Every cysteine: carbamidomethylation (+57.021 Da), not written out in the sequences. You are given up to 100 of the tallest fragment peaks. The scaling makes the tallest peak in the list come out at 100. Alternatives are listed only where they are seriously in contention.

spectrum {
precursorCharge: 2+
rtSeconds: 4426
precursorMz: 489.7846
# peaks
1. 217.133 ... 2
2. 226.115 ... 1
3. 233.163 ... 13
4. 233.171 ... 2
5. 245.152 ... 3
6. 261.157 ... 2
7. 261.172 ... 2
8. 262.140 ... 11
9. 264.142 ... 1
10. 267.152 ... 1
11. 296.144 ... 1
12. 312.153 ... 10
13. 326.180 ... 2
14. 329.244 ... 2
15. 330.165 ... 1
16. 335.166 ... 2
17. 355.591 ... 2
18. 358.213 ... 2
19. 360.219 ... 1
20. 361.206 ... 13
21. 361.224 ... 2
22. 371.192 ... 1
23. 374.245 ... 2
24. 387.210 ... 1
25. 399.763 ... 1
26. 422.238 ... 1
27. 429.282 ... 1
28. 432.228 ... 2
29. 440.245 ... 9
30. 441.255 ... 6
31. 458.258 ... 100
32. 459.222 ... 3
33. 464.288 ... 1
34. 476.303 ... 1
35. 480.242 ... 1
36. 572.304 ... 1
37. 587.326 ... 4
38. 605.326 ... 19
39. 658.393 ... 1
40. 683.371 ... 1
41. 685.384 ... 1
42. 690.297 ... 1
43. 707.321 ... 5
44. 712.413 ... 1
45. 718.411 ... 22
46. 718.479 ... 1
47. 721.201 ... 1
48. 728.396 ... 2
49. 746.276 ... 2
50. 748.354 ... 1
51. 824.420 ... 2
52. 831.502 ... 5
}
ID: FLLFPVDK [99%]
PTMs: none
Calculated mass: 977.5586 Da
Precursor error: -4.0 ppm
Share of listed intensity explained: 77%
Backbone bonds with an ion: 6 of 7
Source protein: Galectin-3-binding protein A-like (LOC113047550, A0A6P6JXY7)
Position in protein: 392-399
Ion assignments:
m/z 262.14: y2
m/z 361.21: y3
m/z 458.26: y4
m/z 605.33: y5
m/z 718.41: y6
m/z 831.50: y7
m/z 261.16: b2
m/z 374.25: b3
m/z 440.25: y4-H2O
m/z 587.33: y5-H2O
m/z 233.16: a2
m/z 312.15: PVD internal
m/z 358.21: LFP internal
m/z 459.22: FPVD internal

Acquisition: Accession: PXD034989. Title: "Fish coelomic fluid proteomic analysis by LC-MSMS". Protease for the digest: trypsin. These spectra were measured on timsTOF Pro.